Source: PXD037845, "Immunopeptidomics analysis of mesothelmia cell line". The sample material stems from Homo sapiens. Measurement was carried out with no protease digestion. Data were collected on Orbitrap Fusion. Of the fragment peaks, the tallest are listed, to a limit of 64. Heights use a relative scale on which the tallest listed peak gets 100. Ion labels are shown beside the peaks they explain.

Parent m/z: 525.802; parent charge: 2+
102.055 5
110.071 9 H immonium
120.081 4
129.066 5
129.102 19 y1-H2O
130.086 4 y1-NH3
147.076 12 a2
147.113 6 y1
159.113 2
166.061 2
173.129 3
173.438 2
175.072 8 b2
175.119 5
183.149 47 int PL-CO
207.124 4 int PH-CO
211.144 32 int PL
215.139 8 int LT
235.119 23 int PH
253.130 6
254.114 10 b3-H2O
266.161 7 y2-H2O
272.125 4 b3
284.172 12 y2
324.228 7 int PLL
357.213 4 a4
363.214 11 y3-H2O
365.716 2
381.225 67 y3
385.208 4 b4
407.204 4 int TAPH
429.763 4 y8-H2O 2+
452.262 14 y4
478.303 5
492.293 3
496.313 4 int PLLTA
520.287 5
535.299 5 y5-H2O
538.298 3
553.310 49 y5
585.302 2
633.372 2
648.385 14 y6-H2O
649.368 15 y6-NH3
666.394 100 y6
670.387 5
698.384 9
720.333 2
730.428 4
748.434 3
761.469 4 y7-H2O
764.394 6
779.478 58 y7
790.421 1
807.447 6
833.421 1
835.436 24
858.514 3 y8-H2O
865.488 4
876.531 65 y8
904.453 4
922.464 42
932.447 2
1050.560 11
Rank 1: SSPLLTAPHK [99%]
Mods: none
Formula: C47H79N13O14
Calculated mass: 1049.5869 Da
Source protein: Cyclic AMP-responsive element-binding protein 3-like protein 2 (CREB3L2, Q70SY1)
Position in protein: 248-257
Species: Homo sapiens
Precursor neutral mass: 1049.589 Da
Order not shown by the fragments: none